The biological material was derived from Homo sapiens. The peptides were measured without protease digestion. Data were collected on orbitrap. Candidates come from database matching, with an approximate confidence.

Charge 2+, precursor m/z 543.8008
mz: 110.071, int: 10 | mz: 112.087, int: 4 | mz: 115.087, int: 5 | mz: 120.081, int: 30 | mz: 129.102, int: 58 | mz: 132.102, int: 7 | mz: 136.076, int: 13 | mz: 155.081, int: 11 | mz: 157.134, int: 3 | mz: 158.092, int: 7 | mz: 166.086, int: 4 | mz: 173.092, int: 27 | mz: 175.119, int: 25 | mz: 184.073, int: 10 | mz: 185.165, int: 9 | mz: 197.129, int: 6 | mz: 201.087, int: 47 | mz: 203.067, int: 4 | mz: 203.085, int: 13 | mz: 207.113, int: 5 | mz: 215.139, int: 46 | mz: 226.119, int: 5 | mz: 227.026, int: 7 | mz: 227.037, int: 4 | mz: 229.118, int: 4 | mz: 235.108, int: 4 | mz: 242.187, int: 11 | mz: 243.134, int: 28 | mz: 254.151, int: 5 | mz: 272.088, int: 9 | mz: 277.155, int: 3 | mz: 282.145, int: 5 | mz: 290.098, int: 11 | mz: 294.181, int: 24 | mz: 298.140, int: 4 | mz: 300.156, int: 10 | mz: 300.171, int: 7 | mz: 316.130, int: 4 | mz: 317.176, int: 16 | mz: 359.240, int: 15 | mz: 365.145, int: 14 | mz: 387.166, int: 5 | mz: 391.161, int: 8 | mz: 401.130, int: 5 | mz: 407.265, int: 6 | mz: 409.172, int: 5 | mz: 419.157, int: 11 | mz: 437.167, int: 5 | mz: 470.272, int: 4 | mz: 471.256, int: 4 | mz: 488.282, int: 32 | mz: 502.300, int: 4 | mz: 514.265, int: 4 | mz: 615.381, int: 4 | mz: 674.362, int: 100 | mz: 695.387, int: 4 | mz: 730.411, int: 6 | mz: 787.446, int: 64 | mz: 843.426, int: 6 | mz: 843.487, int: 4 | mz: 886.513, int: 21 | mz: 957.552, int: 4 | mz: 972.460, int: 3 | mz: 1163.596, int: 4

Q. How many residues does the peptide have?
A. Its length is 9 residues.

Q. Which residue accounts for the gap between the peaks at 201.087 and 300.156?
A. The spacing comes out at 99.069. That corresponds to valine (V), residue mass 99.068.

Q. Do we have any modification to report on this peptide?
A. No reportable modification.

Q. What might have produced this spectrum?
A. EAVLWEALR - 0.99

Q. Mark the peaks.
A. 112.087 (imm(R-NH3)), 158.092 (y1-NH3), 173.092 (a2), 175.119 (y1), 201.087 (b2), 282.145 (b3-H2O), 300.156 (b3), 300.171 (internal LW), 316.130 (internal WE), 359.240 (y3), 387.166 (internal WEA), 470.272 (y4-H2O), 471.256 (y4-NH3), 488.282 (y4), 674.362 (y5), 787.446 (y6), 886.513 (y7), 957.552 (y8)

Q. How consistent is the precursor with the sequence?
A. The theoretical m/z is 543.8007, which gives an error of +0.1 ppm.

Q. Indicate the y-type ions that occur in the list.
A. y1, y3, y4, y5, y6, y7 and y8.

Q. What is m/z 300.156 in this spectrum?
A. The m/z 300.156 peak is b3, meaning the first 3 residues (EAV), charge 1+.